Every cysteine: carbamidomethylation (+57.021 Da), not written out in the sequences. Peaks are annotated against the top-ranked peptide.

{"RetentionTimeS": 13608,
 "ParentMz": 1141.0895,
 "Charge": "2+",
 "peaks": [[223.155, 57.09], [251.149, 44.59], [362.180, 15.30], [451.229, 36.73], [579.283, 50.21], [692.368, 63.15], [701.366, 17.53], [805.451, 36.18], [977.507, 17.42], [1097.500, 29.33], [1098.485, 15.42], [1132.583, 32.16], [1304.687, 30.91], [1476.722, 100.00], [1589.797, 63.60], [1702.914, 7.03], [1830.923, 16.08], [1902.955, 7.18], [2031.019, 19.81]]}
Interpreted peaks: y13 1476.722; y14 1589.797; b6 692.368; a2 223.155; b5 579.283; b2 251.149; b4 451.229; b7 805.451; precursor-NH3++ 1132.583; y11 1304.687; y18 2031.019; y5 701.366; b9 977.507; b17 1830.923; b3-H2O 362.180; y15 1702.914
Proposed peptide: HIEAQILGDSFGNVVHLFER - 45%; alternatively HIEAQIIGDSFGNVVHLFER - 45%
I/L variants: identical fragment masses.
Observed mass: 2280.164 Da

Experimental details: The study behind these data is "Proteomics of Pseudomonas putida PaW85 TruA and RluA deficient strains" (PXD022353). The sample was prepared from Pseudomonas putida KT2440. Sample conditions: strain: PaW85 (KT2440 isogenic); material: whole cells; genotype: truA deletion; medium: M9 glucose + casamino acids; time: mid-log phase. Digestion protease: trypsin. The measurements were made on LTQ Orbitrap XL.